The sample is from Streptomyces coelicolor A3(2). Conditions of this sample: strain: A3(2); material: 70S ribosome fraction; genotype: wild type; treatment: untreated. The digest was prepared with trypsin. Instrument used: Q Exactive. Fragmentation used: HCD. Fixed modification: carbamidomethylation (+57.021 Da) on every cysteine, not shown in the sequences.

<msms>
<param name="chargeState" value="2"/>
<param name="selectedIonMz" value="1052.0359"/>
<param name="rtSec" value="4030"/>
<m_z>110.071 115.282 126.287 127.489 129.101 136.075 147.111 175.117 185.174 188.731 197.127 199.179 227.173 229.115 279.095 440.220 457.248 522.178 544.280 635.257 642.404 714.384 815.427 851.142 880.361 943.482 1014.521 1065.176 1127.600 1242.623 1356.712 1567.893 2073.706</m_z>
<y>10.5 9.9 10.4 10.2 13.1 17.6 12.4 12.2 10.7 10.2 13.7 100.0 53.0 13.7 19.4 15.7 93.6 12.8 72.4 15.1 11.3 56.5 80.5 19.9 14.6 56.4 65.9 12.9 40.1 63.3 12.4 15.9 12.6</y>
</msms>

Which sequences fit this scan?
LIAGDYDIDLAQTGLSPQGR
Certainty: 0.99

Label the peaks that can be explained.
136.075 (imm(Y)), 175.117 (y1), 199.179 (a2), 227.173 (b2), 229.115 (internal DI), 279.095 (internal DY), 440.220 (y4-NH3), 457.248 (y4), 544.280 (y5), 714.384 (y7), 815.427 (y8), 943.482 (y9), 1014.521 (y10), 1127.600 (y11), 1242.623 (y12)

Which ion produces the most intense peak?
The signal at m/z 199.179 corresponds to a2, namely the first 2 residues (LI), charge 1+, minus CO.

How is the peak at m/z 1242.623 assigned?
The ion y12 accounts for m/z 1242.623: the last 12 residues (DLAQTGLSPQGR), charge 1+.

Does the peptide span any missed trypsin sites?
No site was missed.

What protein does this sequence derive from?
Oligopeptide-binding lipoprotein (SCO5477, O86572), residues 299 to 318.